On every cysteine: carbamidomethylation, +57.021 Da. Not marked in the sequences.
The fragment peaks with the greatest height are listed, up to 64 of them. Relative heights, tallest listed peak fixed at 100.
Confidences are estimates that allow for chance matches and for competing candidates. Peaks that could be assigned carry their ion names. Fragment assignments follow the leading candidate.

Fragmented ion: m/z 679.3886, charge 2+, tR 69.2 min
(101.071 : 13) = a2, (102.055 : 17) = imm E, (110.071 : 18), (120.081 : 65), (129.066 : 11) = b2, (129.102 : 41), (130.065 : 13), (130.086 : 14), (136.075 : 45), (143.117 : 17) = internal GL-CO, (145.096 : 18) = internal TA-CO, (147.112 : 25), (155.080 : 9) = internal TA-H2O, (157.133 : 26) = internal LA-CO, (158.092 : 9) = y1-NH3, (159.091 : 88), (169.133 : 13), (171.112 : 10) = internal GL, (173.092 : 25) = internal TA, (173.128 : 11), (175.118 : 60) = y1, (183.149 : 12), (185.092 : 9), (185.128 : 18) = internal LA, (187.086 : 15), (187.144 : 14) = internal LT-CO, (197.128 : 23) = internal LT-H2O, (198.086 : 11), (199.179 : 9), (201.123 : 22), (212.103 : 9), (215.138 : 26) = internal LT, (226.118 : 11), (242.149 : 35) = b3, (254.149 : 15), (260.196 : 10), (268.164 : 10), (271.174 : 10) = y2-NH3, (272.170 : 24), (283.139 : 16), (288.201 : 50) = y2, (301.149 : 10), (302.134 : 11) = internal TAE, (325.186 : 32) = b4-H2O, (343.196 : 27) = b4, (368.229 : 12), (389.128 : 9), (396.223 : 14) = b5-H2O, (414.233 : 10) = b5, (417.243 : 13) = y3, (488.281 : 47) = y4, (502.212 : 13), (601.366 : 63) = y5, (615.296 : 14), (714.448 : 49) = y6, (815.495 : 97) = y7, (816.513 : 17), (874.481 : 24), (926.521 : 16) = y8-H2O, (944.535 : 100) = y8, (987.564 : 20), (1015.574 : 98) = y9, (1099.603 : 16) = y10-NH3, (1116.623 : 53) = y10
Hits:
1. AGLTAETLLAELR | 99%
Molecular formula: C59H104N16O20 | Calculated mass: 1356.7613 Da | Precursor error: +1.0 ppm | Intensity explained: 62% | Bond coverage: 11 of 12 | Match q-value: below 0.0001 | From protein: Trigger factor C-terminal domain-containing protein (PTTT1_LOCUS6190, A0A8J9RZG7) | Position in protein: 39-51 | Organism: Phaeodactylum tricornutum | Stretches of unproven order: A1-G2

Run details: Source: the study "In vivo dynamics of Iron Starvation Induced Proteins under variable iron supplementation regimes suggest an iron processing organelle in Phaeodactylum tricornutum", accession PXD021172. The sample was taken from Phaeodactylum tricornutum. The digest was prepared with trypsin. Spectra were acquired on Q Exactive Plus.